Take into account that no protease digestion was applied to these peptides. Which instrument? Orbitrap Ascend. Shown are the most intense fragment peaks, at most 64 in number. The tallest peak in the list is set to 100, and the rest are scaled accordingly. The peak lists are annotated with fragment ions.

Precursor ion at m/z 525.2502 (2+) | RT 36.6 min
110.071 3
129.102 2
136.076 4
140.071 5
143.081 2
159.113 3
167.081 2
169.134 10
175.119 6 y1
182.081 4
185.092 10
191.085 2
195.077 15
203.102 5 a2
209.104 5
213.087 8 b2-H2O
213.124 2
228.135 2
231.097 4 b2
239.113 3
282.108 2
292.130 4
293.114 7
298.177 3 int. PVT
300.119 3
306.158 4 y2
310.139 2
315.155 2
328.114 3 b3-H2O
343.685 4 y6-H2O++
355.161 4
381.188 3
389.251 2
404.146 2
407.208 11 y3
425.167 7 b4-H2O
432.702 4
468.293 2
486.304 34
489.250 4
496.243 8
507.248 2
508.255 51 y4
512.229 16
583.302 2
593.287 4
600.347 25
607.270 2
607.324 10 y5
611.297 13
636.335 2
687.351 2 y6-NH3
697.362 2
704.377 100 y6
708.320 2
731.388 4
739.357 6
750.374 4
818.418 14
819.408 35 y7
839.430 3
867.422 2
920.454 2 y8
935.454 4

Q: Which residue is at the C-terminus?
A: Residue: arginine (R).

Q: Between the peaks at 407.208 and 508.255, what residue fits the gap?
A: The residue mass of threonine (T) is 101.048, which matches the gap of 101.047.

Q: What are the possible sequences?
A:
* ETDPVTTMR	very strong

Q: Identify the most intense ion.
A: The peak at m/z 704.377 is the ion y6, which here means the last 6 residues (PVTTMR), charge 1+.

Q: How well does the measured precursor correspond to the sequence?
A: The calculated m/z comes out at 525.2502, for an error of -0.1 ppm.

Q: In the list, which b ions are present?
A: b2.

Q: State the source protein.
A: Hydroxyacylglutathione hydrolase, mitochondrial (HAGH, Q16775), residues 286 to 294.